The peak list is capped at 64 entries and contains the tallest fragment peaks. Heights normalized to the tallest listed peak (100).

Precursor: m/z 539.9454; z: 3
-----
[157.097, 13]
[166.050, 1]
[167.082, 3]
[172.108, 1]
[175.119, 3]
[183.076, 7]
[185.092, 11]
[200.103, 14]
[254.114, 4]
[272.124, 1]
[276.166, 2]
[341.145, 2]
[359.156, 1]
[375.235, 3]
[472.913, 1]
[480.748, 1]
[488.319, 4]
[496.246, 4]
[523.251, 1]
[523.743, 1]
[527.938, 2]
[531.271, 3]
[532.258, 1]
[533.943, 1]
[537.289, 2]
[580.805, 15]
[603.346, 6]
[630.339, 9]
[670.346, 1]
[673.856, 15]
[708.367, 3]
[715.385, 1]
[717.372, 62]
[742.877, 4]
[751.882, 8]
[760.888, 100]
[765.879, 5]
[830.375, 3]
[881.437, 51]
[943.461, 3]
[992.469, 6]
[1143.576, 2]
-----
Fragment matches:
y1+ 175.119
y4+ 531.271
y7++ 480.748
y8++ 537.289
y9++ 580.805
y10++ 630.339
y11++ 673.856
y12++ 717.372
y13++ 760.888
b2+ 185.092
b3+ 272.124
b4+ 359.156
y5-NH3+ 670.346
y6-NH3+ 830.375
y7-NH3+ 943.461
y9-NH3+ 1143.576
y12-H2O++ 708.367
y13-H2O++ 751.882
b2-H2O+ 167.082
b3-H2O+ 254.114
b4-H2O+ 341.145
a2+ 157.097
parent-H2O+++ 533.943
Proposed peptide: PSSSVSLLC(+57.02)RPVC(+57.02)R (secure)
Formula: C66H116N22O21S2; Monoisotopic mass: 1616.8127 Da; Precursor error: +1.0 ppm; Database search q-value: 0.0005; Stretches of unproven order: L8-R10, P11-C13

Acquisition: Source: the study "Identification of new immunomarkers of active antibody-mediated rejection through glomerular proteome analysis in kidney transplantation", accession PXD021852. This sample is of Homo sapiens origin. Conditions of this sample: material: laser-microdissected glomeruli from FFPE kidney allograft biopsy. Digestion was done with trypsin. For these measurements the instrument was Orbitrap Fusion Lumos.